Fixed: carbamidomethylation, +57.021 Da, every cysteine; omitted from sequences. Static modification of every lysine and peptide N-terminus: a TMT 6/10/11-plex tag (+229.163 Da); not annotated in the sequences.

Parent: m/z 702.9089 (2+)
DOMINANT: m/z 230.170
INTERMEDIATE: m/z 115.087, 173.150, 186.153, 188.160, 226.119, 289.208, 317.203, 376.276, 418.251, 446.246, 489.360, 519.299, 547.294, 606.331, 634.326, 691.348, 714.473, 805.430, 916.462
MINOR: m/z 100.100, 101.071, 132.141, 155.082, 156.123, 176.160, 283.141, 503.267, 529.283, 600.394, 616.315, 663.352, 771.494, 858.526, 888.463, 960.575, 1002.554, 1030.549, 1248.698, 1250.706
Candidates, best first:
- SETSGPQIK (99%)
Mods: only the fixed ones; Share of listed intensity explained: 78%; Backbone bonds with an ion: 7 of 8
Fragment annotation: intact tag 230.170, y1 376.276, b2 446.246, internal-PQ 226.119, b1 317.203, a2 418.251, b5 691.348, b3 547.294, a1 289.208, b4 634.326, y2 489.360, b7 916.462, a3 519.299, a4 606.331, y4 714.473, imm(Q) 101.071, internal-GPQ 283.141, a7 888.463, y5 771.494, a5 663.352, b4-H2O 616.315, y6 858.526, internal-GP 155.082, y3-NH3 600.394, b3-H2O 529.283

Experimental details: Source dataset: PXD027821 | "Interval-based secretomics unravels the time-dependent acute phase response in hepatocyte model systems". The sample was obtained from Homo sapiens. Sample conditions: material: secretome (cell culture supernatant). Digestion of the proteins employed trypsin. The measurements were made on Q Exactive.